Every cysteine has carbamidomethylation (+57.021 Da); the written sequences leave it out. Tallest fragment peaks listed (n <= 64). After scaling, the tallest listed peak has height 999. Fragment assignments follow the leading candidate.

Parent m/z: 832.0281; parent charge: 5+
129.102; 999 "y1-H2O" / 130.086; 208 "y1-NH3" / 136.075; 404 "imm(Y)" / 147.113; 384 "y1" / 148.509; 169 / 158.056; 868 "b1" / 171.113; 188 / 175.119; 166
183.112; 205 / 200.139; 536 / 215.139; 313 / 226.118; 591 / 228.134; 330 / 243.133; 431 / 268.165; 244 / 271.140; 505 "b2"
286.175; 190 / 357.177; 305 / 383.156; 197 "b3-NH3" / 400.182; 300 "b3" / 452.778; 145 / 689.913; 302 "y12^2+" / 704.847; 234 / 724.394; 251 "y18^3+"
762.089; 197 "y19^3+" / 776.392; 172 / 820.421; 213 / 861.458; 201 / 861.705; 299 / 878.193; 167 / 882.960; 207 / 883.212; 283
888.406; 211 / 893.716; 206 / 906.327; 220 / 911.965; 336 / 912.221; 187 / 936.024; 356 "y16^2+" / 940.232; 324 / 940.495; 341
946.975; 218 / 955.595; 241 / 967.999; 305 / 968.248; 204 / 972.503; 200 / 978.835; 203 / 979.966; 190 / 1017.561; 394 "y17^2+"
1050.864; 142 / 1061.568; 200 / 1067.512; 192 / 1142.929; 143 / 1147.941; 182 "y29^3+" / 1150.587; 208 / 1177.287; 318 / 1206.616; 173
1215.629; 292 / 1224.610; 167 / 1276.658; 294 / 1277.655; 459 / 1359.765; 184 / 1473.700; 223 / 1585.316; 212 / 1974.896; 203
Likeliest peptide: [+43.0058]-NIEIDSPYEISRAPDELHYTYLDTFGRPVIVAYKK
ID confidence: very likely
Monoisotopic mass: 4155.0953 Da
Share of listed intensity explained: 31%
Bonds covered: 10 of 34
Protein match: Dolichyl-diphosphooligosaccharide--protein glycosyltransferase subunit 1 (RPN1, P04843)
Position in protein: 380-414
Order not fixed by the main ion series: I4-S6, P7-E16, T20-D23, T24-K34

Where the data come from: Sample: Homo sapiens. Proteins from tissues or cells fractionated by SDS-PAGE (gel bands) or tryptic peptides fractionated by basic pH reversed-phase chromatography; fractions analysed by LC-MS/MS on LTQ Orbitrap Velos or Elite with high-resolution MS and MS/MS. The digest was prepared with trypsin. The fragmentation method was HCD.